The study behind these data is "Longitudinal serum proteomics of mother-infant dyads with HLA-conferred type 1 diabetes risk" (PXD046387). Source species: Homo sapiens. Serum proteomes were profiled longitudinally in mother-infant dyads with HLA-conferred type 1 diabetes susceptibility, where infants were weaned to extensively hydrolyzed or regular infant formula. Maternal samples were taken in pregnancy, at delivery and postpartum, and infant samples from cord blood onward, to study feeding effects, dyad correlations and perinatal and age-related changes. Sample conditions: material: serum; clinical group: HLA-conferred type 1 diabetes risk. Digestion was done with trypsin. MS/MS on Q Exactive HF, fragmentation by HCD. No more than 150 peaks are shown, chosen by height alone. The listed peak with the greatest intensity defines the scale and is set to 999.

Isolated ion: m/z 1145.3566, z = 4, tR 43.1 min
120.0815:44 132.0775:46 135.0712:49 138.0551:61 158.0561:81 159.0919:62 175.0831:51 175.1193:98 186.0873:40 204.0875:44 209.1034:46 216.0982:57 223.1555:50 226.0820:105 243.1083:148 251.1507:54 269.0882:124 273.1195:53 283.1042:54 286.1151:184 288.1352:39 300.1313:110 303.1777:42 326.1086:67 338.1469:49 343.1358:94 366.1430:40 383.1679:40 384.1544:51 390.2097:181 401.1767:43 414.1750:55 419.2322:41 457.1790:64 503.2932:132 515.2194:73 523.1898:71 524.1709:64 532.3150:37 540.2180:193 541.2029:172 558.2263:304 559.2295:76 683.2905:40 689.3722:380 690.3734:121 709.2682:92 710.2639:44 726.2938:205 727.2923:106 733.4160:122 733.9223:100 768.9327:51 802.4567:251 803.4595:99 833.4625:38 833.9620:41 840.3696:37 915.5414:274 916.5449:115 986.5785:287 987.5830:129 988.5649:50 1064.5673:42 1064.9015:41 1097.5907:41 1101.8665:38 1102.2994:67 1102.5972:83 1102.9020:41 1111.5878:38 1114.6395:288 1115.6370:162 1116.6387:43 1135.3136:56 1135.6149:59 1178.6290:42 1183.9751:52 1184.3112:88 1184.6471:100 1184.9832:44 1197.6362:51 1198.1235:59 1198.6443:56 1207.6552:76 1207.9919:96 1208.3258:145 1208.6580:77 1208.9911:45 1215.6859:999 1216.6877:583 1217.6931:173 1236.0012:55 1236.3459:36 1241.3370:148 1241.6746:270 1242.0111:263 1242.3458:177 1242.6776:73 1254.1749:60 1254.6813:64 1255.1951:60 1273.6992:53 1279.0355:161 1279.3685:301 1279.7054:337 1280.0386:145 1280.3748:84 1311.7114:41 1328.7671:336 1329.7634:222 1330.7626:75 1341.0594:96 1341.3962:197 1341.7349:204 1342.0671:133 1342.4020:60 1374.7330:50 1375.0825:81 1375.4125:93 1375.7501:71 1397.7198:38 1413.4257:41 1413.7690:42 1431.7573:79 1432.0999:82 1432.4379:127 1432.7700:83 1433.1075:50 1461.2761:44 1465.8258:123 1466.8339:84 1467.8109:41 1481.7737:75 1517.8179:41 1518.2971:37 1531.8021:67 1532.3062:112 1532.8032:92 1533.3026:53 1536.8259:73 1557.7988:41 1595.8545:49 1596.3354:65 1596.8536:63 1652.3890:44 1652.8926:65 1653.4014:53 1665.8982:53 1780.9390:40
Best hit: (+43.01)-NQGNTWLTAFVLKTFAQARAYIFIDEAHITQALIWLSQR
How sure: highly likely
PTMs: carbamylation on the N-terminus
Elemental formula: C212H321N57O57
Share of listed intensity explained: 78%
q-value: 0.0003
Taxon: Homo sapiens
Order not fixed by the main ion series: F10-V11, T14-I24
Marked peaks: 120.0815 [F immonium], 158.0561 [b1], 159.0919 [W immonium], 175.1193 [y1], 186.0873 [int. QG], 209.1034 [int. AH], 216.0982 [int. NT], 223.1555 [int. HI-CO], 251.1507 [int. HI], 269.0882 [b2-NH3], 273.1195 [int. GNT], 286.1151 [b2], 288.1352 [int. TW], 300.1313 [int. QGN], 303.1777 [y2], 326.1086 [b3-NH3], 338.1469 [int. EAH], 343.1358 [b3], 390.2097 [y3], 401.1767 [int. QGNT], 457.1790 [b4], 503.2932 [y4], 540.2180 [b5-H2O], 541.2029 [b5-NH3], 558.2263 [b5], 559.2295 [b5 13C], 689.3722 [y5], 690.3734 [y5 13C], 726.2938 [b6-H2O], 727.2923 [b6-H2O 13C], 733.4160 [y12(2+)], 733.9223 [y12(2+) 13C], 768.9327 [y13(2+)], 802.4567 [y6], 803.4595 [y6 13C], 833.4625 [y14(2+)], 833.9620 [y14(2+) 13C], 840.3696 [b7-NH3], 915.5414 [y7], 916.5449 [y7 13C], 986.5785 [y8], 987.5830 [y8 13C], 1097.5907 [y9-NH3], 1114.6395 [y9], 1115.6370 [y9 13C], 1116.6387 [y9 13C2], 1183.9751 [y30(3+)], 1184.3112 [y30(3+) 13C], 1184.6471 [y30(3+) 13C2], 1184.9832 [y30(3+) 13C3], 1198.6443 [y10-NH3], 1207.6552 [y31(3+)], 1207.9919 [y31(3+) 13C], 1208.3258 [y31(3+) 13C2], 1208.6580 [y31(3+) 13C3], 1215.6859 [y10], 1216.6877 [y10 13C], 1217.6931 [y10 13C2], 1241.3370 [y32(3+)], 1241.6746 [y32(3+) 13C], 1242.0111 [y32(3+) 13C2], 1242.3458 [y32(3+) 13C3], 1279.0355 [y33(3+)], 1279.3685 [y33(3+) 13C], 1279.7054 [y33(3+) 13C2], 1280.0386 [y33(3+) 13C3], 1328.7671 [y11], 1329.7634 [y11 13C], 1330.7626 [y11 13C2], 1341.0594 [y34(3+)], 1341.3962 [y34(3+) 13C], 1341.7349 [y34(3+) 13C2], 1342.0671 [y34(3+) 13C3], 1374.7330 [y35(3+)], 1431.7573 [y37(3+)], 1432.0999 [y37(3+) 13C], 1432.4379 [y37(3+) 13C2], 1432.7700 [y37(3+) 13C3], 1465.8258 [y12], 1466.8339 [y12 13C], 1531.8021 [y26(2+)], 1532.3062 [y26(2+) 13C], 1532.8032 [y26(2+) 13C2], 1533.3026 [y26(2+) 13C3], 1595.8545 [y27(2+)], 1652.3890 [y28(2+)], 1652.8926 [y28(2+) 13C], 1653.4014 [y28(2+) 13C2], 1665.8982 [y14], 1780.9390 [y15]